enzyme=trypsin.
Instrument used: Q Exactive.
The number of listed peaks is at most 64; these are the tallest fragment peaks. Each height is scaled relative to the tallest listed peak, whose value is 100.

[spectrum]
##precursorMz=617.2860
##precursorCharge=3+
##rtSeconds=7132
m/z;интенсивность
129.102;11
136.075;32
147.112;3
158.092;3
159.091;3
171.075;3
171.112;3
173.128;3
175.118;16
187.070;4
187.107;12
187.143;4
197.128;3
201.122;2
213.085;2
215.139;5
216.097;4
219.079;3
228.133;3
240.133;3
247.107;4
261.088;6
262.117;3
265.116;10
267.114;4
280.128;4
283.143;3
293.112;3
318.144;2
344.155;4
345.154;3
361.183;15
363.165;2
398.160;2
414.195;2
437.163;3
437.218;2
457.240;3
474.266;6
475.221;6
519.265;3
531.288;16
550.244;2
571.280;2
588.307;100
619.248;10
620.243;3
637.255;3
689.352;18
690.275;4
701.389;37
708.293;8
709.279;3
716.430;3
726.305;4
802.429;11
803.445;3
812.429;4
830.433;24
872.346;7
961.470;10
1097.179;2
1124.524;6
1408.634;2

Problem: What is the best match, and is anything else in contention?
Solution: EYFNTAYMELGGLGER
Confidence: 0.99

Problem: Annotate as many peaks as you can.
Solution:
* 175.118 = y1
* 361.183 = y3
* 474.266 = y4
* 531.288 = y5
* 588.307 = y6
* 701.389 = y7
* 830.433 = y8
* 961.470 = y9
* 1124.524 = y10
* 293.112 = b2
* 726.305 = b6
* 158.092 = y1-NH3
* 344.155 = y3-NH3
* 457.240 = y4-NH3
* 571.280 = y6-NH3
* 812.429 = y8-H2O
* 637.255 = b5-H2O
* 708.293 = b6-H2O
* 709.279 = b6-NH3
* 872.346 = b7-NH3
* 265.116 = a2
* 171.112 = int(LG)
* 187.070 = int(GE)
* 216.097 = int(NT)
* 228.133 = int(LGG)
* 261.088 = int(ME)
* 262.117 = int(FN)
* 345.154 = int(FNT-H2O)
* 363.165 = int(FNT)
* 136.075 = Imm-Y

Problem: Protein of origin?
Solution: Sodium/potassium-transporting ATPase subunit alpha (MEDL_12632, A0A8S3QQF6), residues 546 to 561 (other genes whose proteins hold it: 1).

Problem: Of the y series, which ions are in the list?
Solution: y1, y3, y4, y5, y6, y7, y8, y9 and y10.

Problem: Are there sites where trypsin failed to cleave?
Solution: Missed cleavages: none.

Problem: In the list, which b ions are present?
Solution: b2 and b6.